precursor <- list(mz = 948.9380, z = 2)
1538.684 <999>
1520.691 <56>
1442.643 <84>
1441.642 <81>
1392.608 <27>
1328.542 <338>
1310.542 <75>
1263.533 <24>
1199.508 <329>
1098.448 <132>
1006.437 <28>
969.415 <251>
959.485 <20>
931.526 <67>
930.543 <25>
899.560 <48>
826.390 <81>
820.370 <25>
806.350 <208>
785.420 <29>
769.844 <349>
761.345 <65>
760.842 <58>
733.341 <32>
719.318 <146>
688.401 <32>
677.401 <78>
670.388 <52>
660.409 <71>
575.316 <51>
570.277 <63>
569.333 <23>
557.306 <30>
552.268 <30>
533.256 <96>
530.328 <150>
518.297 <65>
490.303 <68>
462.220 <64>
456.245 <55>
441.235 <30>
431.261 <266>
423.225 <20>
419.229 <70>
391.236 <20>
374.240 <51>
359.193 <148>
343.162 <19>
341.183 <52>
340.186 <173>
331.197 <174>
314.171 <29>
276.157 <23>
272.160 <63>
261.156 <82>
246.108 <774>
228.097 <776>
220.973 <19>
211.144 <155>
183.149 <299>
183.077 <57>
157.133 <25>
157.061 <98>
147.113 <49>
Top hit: SSALPIETEYSGEAGEEK, 99%
Modifications: none | Calculated monoisotopic mass: 1895.8636 Da
Fragment ions:
1538.684: y14
228.097: b3-H2O
246.108: b3
769.844: y14++
1328.542: y12
1199.508: y11
183.149: internal LP-CO
969.415: y9
806.350: y8
331.197: a4
340.186: internal PIE
211.144: internal LP
359.193: b4
719.318: y7
1098.448: y10
157.061: b2-H2O
533.256: y5
1442.643: y13 isotope
826.390: y15++
1441.642: y13
1310.542: y12-H2O
761.345: y14-H2O++ isotope
462.220: y4
570.277: internal PIETE
272.160: internal SAL
760.842: y14-H2O++
1520.691: y14-H2O
456.245: b5
341.183: b4-H2O
147.113: y1
733.341: internal PIETEY
441.235: internal PIET
569.333: b6
276.157: y2

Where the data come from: Material from Arabidopsis thaliana was analysed. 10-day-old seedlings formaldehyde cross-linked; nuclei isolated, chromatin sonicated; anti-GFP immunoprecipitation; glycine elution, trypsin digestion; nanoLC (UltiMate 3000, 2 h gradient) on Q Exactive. Digested with trypsin. Instrument = Q Exactive; fragmentation = HCD.